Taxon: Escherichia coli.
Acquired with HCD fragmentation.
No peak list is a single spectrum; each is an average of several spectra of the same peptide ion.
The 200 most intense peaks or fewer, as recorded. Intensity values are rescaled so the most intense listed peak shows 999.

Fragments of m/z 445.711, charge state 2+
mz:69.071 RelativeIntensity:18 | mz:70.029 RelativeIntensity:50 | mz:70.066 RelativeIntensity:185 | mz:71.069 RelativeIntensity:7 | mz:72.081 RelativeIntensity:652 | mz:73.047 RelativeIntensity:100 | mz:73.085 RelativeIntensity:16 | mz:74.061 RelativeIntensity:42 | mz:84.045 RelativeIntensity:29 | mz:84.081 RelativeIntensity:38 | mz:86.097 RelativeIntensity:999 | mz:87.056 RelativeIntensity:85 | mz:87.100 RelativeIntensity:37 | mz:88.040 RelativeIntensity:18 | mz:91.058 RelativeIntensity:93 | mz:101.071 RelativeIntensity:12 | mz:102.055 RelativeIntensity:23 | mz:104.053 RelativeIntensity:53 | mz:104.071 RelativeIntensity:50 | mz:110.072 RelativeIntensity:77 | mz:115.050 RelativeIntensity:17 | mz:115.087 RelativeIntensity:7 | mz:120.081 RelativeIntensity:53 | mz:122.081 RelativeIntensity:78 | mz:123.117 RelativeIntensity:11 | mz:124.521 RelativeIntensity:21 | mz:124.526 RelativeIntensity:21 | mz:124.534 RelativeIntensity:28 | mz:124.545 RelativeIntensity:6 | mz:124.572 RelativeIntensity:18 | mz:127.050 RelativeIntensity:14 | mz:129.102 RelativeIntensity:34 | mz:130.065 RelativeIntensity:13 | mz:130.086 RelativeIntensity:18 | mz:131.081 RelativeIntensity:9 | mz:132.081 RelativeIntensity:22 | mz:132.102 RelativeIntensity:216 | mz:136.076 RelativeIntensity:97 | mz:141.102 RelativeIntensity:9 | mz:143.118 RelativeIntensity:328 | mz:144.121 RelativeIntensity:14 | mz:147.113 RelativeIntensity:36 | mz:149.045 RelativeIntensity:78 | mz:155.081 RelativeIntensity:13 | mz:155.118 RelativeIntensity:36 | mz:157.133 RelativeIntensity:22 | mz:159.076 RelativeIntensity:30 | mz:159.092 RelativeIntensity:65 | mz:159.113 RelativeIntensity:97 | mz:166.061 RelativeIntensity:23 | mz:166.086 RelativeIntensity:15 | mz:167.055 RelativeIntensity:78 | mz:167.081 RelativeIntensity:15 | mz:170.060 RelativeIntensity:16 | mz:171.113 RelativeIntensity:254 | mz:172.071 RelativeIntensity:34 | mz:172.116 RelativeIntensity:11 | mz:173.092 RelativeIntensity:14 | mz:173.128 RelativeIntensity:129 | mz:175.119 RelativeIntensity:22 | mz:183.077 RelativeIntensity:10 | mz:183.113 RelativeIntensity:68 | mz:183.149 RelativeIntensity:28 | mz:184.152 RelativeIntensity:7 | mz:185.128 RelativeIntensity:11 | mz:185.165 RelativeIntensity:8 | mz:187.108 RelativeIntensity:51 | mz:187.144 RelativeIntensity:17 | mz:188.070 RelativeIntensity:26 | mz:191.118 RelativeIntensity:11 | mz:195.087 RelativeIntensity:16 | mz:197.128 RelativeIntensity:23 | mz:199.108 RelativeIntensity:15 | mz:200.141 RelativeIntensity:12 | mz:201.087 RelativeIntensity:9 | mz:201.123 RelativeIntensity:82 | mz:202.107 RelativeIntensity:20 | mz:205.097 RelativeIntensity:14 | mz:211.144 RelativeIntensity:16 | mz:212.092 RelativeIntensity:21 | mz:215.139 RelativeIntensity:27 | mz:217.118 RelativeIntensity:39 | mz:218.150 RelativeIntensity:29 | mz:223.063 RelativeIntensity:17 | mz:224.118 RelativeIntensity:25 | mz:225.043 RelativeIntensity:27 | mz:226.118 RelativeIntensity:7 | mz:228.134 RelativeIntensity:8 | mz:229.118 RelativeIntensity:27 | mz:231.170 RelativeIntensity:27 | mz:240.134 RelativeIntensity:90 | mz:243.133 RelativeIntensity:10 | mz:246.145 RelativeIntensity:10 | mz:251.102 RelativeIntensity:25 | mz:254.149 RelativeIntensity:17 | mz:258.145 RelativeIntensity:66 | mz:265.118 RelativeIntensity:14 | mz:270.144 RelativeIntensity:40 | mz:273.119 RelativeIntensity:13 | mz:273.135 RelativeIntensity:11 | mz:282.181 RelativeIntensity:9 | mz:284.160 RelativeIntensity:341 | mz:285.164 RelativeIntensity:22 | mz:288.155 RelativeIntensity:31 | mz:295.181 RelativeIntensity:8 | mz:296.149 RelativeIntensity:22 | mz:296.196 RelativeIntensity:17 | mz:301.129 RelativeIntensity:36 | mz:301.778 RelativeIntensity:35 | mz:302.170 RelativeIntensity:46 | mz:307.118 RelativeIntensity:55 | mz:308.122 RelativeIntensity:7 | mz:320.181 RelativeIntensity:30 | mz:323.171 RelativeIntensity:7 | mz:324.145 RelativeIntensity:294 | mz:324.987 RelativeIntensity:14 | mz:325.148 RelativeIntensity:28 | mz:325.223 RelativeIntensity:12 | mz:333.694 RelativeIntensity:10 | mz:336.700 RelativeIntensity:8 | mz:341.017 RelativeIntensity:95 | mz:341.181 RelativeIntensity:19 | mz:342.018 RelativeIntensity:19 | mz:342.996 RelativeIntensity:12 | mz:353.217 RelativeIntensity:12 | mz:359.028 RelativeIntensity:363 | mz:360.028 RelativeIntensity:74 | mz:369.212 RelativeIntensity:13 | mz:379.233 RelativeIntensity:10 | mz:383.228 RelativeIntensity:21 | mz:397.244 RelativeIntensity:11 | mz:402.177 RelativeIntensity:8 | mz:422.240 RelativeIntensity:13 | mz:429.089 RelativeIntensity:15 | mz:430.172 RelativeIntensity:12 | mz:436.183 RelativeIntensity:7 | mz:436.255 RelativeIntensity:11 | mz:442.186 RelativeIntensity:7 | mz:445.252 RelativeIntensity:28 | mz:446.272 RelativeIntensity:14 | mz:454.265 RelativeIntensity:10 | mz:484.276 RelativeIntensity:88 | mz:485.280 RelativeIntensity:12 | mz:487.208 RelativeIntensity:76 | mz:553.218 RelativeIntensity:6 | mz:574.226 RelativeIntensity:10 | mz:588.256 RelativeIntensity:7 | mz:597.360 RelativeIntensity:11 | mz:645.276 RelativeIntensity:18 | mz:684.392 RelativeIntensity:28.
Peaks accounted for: 132.10 (y1), 246.15 (y2), 324.15 (b2), 487.21 (b3), 588.26 (b4), 645.28 (b5), 228.13 (y2-H2O), 229.12 (y2-NH3), 296.15 (a2), 273.12 (internal TGN), 402.18 (internal HYT), 436.18 (internal YTGN), 74.06 (immonium T), 86.10 (immonium L/I), 87.06 (immonium N), 110.07 (immonium H), 136.08 (immonium Y), 159.09 (immonium W), 87.10 (immonium L/I isotope), 325.15 (b2 isotope)
Leading candidate: WHYTGNL - 0.98
Explained intensity: 28% | Cleavages seen: 5 of 6 | Protein match: UDP-N-acetyl-D-mannosaminuronic acid transferase (wecG, P27836) | Taxon: Escherichia coli